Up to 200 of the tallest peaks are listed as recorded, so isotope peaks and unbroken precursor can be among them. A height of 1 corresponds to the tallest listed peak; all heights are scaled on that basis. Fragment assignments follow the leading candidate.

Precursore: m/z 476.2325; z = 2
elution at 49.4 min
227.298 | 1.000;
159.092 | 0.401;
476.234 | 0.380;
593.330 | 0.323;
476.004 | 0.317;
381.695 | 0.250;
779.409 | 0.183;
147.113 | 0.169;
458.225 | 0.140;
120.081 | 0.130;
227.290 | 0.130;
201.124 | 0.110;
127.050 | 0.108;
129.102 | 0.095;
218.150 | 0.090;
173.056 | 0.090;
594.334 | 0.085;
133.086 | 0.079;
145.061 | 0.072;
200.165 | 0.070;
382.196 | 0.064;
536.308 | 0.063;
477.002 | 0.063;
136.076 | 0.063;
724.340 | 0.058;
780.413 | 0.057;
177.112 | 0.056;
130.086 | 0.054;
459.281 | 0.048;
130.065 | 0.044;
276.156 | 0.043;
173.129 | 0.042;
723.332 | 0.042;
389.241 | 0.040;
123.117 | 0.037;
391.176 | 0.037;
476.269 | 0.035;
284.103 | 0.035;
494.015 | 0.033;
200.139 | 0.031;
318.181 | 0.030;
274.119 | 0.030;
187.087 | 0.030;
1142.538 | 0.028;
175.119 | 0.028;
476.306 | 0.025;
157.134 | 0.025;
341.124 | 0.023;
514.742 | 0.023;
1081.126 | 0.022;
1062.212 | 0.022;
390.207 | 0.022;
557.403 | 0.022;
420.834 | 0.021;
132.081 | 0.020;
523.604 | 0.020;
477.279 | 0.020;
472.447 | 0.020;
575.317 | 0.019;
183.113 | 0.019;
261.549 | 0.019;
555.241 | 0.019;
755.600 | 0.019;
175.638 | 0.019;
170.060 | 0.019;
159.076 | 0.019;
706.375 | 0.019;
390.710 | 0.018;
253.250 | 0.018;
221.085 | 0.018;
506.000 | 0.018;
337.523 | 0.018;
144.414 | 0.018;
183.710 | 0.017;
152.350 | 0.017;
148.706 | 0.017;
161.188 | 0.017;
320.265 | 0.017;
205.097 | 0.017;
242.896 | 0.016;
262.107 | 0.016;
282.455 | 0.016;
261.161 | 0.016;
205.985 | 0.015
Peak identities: 120.081 (F immonium); 129.102 (y1-H2O); 130.086 (y1-NH3); 145.061 (a2); 147.113 (y1); 159.092 (W immonium); 173.056 (b2); 276.156 (y2); 318.181 (int(GFL)); 341.124 (b3-H2O); 381.695 (y6-NH3++); 382.196 (y6-NH3++ isotope); 389.241 (y3); 390.207 (y6++); 390.710 (y6++ isotope); 391.176 (int(WGF)); 476.234 (prec++); 536.308 (y4); 575.317 (y5-H2O); 593.330 (y5); 594.334 (y5 isotope); 779.409 (y6); 780.413 (y6 isotope)
Candidates:
#1 GDWGFLEK | 99%
Calculated monoisotopic mass: 950.4498 Da | Intensity explained: 44% | Bond coverage: 6 of 7 | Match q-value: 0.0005 | Protein match: Gap junction alpha-4 protein (GJA4, P35212) | Precursor neutral mass: 950.450 Da

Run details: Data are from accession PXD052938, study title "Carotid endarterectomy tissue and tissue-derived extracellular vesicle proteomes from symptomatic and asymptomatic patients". Organism: Homo sapiens. enzyme=trypsin. Run on Orbitrap Exploris 480, fragmented with HCD.